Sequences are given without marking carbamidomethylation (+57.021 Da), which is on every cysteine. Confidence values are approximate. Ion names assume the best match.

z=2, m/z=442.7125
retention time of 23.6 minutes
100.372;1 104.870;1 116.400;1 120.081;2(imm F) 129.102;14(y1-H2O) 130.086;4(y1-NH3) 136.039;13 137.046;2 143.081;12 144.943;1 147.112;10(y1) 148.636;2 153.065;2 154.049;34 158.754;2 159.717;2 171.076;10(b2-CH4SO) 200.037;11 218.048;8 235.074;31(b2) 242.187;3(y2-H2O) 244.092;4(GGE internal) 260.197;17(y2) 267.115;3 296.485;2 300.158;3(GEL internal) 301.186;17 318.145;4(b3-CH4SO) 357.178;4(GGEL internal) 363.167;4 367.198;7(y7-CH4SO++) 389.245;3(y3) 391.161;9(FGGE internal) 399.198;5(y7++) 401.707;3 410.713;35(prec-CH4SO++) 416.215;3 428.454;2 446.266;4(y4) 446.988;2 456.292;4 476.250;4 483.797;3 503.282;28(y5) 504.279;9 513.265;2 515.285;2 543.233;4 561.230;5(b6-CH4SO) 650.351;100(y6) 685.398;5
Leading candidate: SM[+15.9949]FGGELK - 99%
Molecular formula: C38H61N9O13S; Precursor mass error: -0.6 ppm; Intensity explained: 65%; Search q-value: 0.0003; Observed mass: 883.410 Da

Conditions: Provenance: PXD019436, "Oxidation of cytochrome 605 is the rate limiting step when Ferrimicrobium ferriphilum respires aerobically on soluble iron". Species: Ferrimicrobium acidiphilum DSM 19497. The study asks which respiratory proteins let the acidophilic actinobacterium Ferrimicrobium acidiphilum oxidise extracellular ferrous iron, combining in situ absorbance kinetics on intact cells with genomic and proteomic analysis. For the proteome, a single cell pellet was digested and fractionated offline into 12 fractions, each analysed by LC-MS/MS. Sample conditions: strain: DSM 19497; material: cells. For digestion, trypsin was used. The instrument was Orbitrap Fusion, and the fragmentation method was HCD.